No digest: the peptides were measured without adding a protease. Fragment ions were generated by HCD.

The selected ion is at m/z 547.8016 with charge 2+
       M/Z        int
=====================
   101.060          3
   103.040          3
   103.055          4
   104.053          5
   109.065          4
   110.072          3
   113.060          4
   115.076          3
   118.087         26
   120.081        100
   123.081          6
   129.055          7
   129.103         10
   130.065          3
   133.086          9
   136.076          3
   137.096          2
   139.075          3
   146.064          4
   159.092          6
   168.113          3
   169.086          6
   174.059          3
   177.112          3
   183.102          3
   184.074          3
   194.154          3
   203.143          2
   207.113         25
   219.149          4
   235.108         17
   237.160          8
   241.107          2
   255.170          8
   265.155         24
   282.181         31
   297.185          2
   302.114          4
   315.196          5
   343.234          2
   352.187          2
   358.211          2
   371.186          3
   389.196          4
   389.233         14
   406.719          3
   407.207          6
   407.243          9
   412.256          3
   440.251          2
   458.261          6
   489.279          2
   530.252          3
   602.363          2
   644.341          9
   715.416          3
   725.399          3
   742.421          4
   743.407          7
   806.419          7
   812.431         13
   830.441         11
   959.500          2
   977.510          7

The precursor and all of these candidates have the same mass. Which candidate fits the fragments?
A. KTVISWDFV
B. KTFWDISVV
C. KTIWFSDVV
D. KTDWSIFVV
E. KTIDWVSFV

E - KTIDWVSFV. b and y ion matches: 6 for A, 2 for B, 3 for C, 2 for D and 9 for E.

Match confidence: 0.99
Peak assignments: 118.087 [y1+], 120.081 [imm F], 159.092 [imm W], 207.113 [int. SF-CO], 235.108 [int. SF], 265.155 [y2+], 302.114 [int. DW], 343.234 [b3+], 352.187 [y3+], 406.719 [b7-H2O++], 407.207 [b7-NH3++], 440.251 [b4-H2O+], 458.261 [b4+], 644.341 [b5+], 715.416 [a6+], 725.399 [b6-H2O+], 743.407 [b6+], 812.431 [b7-H2O+], 830.441 [b7+], 959.500 [b8-H2O+], 977.510 [b8+]